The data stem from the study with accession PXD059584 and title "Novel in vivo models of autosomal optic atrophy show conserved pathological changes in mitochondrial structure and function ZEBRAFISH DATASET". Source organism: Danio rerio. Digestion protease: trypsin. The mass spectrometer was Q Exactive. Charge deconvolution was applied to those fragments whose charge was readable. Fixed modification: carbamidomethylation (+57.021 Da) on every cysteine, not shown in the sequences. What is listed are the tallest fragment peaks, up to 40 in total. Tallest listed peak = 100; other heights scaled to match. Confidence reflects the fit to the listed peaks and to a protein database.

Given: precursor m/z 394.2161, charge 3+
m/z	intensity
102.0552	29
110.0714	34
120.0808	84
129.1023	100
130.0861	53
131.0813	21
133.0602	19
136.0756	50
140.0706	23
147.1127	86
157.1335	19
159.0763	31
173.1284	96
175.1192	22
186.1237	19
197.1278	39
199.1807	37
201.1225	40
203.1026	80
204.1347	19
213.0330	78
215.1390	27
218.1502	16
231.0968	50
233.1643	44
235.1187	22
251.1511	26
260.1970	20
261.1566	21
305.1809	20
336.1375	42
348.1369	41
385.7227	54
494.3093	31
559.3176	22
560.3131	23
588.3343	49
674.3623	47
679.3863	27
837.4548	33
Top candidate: TEISAANPHLK (99%)
Calculated monoisotopic mass: 1179.6248 Da; Explained intensity: 34%; Cleavages seen: 6 of 10; From protein: GrpE protein homolog (grpel1, Q32PS5); Measured neutral mass: 1179.626 Da; Residues whose order the peaks leave open: T1-E2, S4-A5, A6-N7, P8-H9
Peak identities:
102.0552	immonium E
110.0714	immonium H
129.1023	y1-H2O
130.0861	y1-NH3
147.1127	y1
203.1026	a2
231.0968	b2
260.1970	y2
494.3093	y4
679.3863	y6
837.4548	y8